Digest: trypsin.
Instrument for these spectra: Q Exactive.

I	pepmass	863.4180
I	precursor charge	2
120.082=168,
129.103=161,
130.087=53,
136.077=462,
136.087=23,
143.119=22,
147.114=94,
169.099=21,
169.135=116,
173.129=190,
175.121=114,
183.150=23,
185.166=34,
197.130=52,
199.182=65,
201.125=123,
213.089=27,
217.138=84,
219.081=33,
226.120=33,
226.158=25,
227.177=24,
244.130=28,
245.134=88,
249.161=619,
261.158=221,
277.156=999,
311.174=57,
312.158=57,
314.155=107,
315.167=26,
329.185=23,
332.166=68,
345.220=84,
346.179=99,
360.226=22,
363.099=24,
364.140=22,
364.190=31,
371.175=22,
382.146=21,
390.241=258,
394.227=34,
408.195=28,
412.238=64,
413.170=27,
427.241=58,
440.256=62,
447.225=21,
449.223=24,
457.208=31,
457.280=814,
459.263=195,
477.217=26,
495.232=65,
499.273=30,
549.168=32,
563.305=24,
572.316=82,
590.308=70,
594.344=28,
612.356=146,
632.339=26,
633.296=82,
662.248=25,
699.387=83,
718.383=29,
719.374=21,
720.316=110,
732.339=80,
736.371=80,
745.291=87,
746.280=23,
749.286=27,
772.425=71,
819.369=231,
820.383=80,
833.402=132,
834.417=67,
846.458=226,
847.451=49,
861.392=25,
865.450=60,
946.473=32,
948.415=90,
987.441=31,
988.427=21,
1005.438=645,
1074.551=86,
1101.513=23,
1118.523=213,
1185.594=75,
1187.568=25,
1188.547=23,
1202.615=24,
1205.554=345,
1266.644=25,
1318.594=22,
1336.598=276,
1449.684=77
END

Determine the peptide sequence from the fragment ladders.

The 2+ precursor at m/z 863.4180 corresponds to a neutral mass of 1724.821 Da.

y ions: C-terminus first, starting mass water plus a proton (19.018):
y1 147.114: +128.096 = K
y2 261.158: +114.044 = N
y3 360.226: +99.068 = V
y4 457.280: +97.054 = P
y6 732.339: +275.059 = a gap that fits C(+57.02) + D (order open)
y7 819.369: +87.030 = S
y8 948.415: +129.046 = E
y9 1005.438: +57.023 = G
y10 1118.523: +113.085 = L/I
y11 1205.554: +87.031 = S
y12 1336.598: +131.044 = M
y13 1449.684: +113.086 = L/I
Remainder from the last y ion to MH+: 276.14 = a gap that fits L/I + Y (order open)

Take a proton (1.007) as the start and read the b series from the N-terminus:
b2 277.156: +276.149 = a gap that fits L/I + Y (order open)
b3 390.241: +113.085 = L/I

Together the steps give [276.149 Da]LMSLGES[275.059 Da]PVNK, with each open stretch written as its mass. Read L as L or I.

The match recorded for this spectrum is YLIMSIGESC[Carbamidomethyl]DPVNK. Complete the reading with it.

The gap of 276.149 is YL, calculated 276.147.
The gap of 275.059 is C[Carbamidomethyl]D, calculated 275.058.
Whole peptide: calculated 1724.811 Da, measured 1724.821.

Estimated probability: 99%
Peak annotations: b2 = 277.156, y4 = 457.280, y9 = 1005.438, a2 = 249.161, Y immonium = 136.077, y11 = 1205.554, y12 = 1336.598, b3 = 390.241, y7 = 819.369, y2 = 261.158, y10 = 1118.523, internal SI-CO = 173.129, y1-H2O = 129.103, internal SI = 201.125, internal PV-CO = 169.135, internal IMS-H2O = 314.155, y1 = 147.114, y8 = 948.415, internal IM = 245.134, internal IM-CO = 217.138, y6 = 732.339, y13 = 1449.684, b5-H2O = 590.308, internal IMS = 332.166, internal LI-CO = 199.182, y4-NH3 = 440.256, internal PVN = 311.174, internal DPV = 312.158, y1-NH3 = 130.087, internal PV = 197.130, internal MS = 219.081, y2-NH3 = 244.130, internal DP = 213.089, internal SC[Carbamidomethyl]D = 363.099, internal LI = 227.177, y3 = 360.226, y12-H2O = 1318.594